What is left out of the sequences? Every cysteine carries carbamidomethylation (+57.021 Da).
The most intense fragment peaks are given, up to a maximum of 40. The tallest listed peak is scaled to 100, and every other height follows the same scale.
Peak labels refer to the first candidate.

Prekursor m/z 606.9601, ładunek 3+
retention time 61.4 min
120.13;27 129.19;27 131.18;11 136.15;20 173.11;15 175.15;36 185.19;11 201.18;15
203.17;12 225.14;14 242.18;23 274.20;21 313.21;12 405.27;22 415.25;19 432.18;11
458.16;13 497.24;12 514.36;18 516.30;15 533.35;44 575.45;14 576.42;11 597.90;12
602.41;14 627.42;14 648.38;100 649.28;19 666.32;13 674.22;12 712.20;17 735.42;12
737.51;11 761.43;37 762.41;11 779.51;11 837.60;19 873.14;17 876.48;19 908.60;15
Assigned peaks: 175.15 -> y1, 274.20 -> y2, 405.27 -> y3, 203.17 -> y3(2+), 533.35 -> y4, 648.38 -> y5, 761.43 -> y6, 876.48 -> y7, 242.18 -> b2, 313.21 -> b3, 514.36 -> b6, 627.42 -> b7, 415.25 -> b9(2+), 516.30 -> y4-NH3, 225.14 -> b2-NH3, 497.24 -> b6-NH3, 649.28 -> y5 isotope, 762.41 -> y6 isotope
Top candidate: IQASGGLSDNDIDQMVR (prob. 99%)
PTMs: none
Elemental formula: C73H123N23O29S
Error: +0.4 ppm
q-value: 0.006
Protein: Chaperone protein DnaK (dnaK, A0A7Y7QSV5)
Location: 496-512
Neutral mass: 1817.858 Da

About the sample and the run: Species listed for the study: Rhizobium sp. Leaf68 and Sphingomonas sp. Leaf257. Proteins were subjected to digestion with trypsin. Fragment spectra were generated by HCD and measured on Orbitrap Fusion. The fragment scans are low resolution (about ±0.5 m/z).